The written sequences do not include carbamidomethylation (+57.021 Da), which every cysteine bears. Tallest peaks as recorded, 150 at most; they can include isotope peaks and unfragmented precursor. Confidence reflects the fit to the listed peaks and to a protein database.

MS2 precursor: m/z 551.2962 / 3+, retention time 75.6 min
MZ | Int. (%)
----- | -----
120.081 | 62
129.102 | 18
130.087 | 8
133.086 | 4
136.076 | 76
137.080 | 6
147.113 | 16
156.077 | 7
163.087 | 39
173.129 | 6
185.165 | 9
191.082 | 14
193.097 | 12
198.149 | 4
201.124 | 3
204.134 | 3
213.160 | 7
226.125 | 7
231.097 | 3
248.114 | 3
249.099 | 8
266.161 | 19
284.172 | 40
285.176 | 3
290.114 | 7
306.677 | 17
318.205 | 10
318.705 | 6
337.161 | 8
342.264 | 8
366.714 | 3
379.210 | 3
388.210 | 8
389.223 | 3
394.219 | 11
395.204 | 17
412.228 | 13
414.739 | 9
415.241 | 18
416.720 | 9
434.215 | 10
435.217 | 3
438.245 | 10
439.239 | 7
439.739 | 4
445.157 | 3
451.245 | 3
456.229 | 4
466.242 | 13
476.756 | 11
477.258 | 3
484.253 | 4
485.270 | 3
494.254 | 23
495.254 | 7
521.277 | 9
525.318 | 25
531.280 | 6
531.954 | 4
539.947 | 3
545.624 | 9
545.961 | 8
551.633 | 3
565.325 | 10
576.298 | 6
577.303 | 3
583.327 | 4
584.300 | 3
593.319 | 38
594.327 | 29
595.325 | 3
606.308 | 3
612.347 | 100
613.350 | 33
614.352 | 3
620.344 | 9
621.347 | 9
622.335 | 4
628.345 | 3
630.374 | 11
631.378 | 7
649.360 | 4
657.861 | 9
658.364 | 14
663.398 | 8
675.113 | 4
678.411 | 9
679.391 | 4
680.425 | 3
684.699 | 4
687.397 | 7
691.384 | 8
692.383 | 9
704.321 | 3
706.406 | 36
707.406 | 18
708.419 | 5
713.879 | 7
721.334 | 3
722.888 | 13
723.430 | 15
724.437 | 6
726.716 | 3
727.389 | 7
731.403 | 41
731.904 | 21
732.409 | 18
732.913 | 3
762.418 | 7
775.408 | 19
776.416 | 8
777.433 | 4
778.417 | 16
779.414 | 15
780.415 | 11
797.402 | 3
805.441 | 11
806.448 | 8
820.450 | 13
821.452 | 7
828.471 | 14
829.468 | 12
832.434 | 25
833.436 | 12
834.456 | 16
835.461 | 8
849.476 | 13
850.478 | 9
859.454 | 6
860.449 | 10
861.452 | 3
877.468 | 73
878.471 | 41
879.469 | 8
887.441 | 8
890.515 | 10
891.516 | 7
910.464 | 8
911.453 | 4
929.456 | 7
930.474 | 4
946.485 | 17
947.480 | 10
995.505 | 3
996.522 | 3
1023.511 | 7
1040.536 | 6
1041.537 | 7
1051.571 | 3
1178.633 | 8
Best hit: [Carbamyl]-FFRVLNGYSLQHK - 99%
Modifications: carbamylation on the N-terminus | Formula: C77H114N22O19 | Theoretical neutral mass: 1650.8631 Da | Matched intensity: 69% | Source protein: Chromodomain-helicase-DNA-binding protein 4 (CHD4, Q14839) | Residues the ladder does not order: none
Fragment matches: y5 = 612.347, immonium Y = 136.076, b7 = 877.468, immonium F = 120.081, y12^2+ = 731.403, b7 iso1 = 878.471, y2 = 284.172, a1 = 163.087, b4 = 593.319, b5 = 706.406, y5 iso1 = 613.350, b4 iso1 = 594.327, y4 = 525.318, y7 = 832.434, b3 = 494.254, y12^2+ iso1 = 731.904, y6 = 775.408, y2-H2O = 266.161, b5 iso1 = 707.406, y12^2+ iso2 = 732.409, y1-H2O = 129.102, y8 = 946.485, y5^2+ = 306.677, y3-NH3 = 395.204, y1 = 147.113, b1 = 191.082, y11^2+ iso1 = 658.364, a7 = 849.476, y3 = 412.228, b6 = 820.450, y12-NH3^2+ = 722.888, int. SLQH = 466.242, y7 iso1 = 833.436, y3-H2O = 394.219, b7-NH3 = 860.449, a4 = 565.325, parent-NH3^3+ = 545.624, int. VL-CO = 185.165, a7 iso1 = 850.478, a5 = 678.411, y9-H2O^2+ = 521.277, y7^2+ = 416.720, y11^2+ = 657.861, b7 iso2 = 879.469, y6^2+ = 388.210, y6 iso1 = 776.416, y1-NH3 = 130.087, parent-NH3^3+ iso1 = 545.961, y8-NH3 = 929.456, b3 iso1 = 495.254, b6 iso1 = 821.452, int. VL = 213.160, b7^2+ = 439.239, b8-NH3 = 1023.511, y9-H2O = 1041.537, int. SL-CO = 173.129, b7-H2O = 859.454, b8 = 1040.536, immonium Y iso1 = 137.080, b4-NH3 = 576.298, y11-NH3^2+ = 649.360, b7^2+ iso1 = 439.739, y12^2+ iso3 = 732.913, int. SL = 201.124, b4-NH3 iso1 = 577.303, b4 iso2 = 595.325, b7-NH3 iso1 = 861.452, y2 iso1 = 285.176, y5 iso2 = 614.352, y6-H2O^2+ = 379.210

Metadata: The sample is from Homo sapiens. Experimental condition: strain: U2OS; treatment: hydroxyurea; time: 24 h; extract: His10-SUMO-2 conjugate purification (denaturing). Peptides were generated by digestion with trypsin. Method used for fragmentation: HCD.